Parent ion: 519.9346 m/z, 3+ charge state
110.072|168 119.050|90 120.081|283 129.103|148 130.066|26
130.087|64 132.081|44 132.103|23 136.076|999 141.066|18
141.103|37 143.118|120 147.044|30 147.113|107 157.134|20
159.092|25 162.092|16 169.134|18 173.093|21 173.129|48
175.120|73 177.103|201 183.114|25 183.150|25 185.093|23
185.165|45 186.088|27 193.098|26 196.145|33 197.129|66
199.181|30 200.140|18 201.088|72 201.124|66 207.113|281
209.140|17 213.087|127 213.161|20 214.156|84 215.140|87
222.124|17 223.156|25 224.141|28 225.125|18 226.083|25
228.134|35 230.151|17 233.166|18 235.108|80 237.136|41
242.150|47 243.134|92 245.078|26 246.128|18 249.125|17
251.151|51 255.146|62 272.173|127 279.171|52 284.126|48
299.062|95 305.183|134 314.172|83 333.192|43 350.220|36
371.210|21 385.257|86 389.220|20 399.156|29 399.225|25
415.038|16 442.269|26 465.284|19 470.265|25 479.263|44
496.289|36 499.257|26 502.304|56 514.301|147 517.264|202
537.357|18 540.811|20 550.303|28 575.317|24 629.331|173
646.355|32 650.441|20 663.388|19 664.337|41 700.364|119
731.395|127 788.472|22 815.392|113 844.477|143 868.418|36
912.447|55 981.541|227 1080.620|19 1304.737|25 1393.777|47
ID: [Carbamidomethyl]-FKLEAPDADELPR
Estimated confidence: 0.70
Neutral mass: 1556.782 Da
Peak assignments:
120.081,immonium F
175.120,y1
177.103,a1
255.146,y2-NH3
272.173,y2
284.126,internal-APD
314.172,internal-LEA
333.192,b2
385.257,y3
399.156,internal-PDAD
442.269,internal-KLEA
496.289,y4-H2O
514.301,y4
575.317,b4
629.331,y5
646.355,b5
700.364,y6
815.392,y7
912.447,y8

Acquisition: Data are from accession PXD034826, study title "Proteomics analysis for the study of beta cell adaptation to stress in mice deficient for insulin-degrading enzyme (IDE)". This sample is of Mus musculus origin. Sample details: strain: NOD; material: pancreatic islets. The proteins underwent trypsin digestion. Instrument of acquisition: timsTOF. Processing: isotope clusters collapsed and converted to charge 1; other peaks left as measured.